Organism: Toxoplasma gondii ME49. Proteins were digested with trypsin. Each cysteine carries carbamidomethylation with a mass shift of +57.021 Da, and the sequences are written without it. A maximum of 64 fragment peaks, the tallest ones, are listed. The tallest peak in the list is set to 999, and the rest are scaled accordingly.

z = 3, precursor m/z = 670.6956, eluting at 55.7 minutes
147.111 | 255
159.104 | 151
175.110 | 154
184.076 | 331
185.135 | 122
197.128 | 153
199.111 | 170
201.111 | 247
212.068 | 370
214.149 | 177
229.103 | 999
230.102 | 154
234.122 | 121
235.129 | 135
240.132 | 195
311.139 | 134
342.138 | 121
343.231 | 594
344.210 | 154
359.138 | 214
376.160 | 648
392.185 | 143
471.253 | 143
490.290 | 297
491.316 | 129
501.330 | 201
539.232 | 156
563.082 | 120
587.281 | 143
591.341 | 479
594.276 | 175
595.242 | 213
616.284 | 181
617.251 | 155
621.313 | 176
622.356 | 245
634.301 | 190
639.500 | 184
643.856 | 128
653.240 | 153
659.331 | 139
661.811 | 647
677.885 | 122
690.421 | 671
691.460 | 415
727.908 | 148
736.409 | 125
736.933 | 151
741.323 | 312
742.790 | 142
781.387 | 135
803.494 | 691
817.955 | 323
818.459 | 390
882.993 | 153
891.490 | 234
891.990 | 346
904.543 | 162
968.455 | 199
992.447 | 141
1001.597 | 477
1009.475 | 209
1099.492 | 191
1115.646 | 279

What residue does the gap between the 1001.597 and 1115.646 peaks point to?
The gap equals 114.049 and corresponds to asparagine (N), which has a residue mass of 114.043.

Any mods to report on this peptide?
No reportable modification.

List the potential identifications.
NNFYVEKNPTIVTFPVK
Confidence: 99%

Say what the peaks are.
ion	m/z
y1	147.111
b2-17	212.068
y3	343.231
b3-17	359.138
b3	376.160
internal VEKN	471.253
y4	490.290
b4	539.232
y5	591.341
y12-18^2	677.885
y6	690.421
y13-17^2	727.908
y7	803.494
y14^2	817.955
y14^2 iso1	818.459
y15-17^2	882.993
y15^2	891.490
y15^2 iso1	891.990
y8	904.543
b8-17	992.447
y9	1001.597
b8	1009.475
y10	1115.646

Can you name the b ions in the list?
b3, b4 and b8.

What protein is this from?
Ubiquitin specific protease 39 isoform 2, putative (TGME49_294360, A0A125YRG5), residues 408 to 424.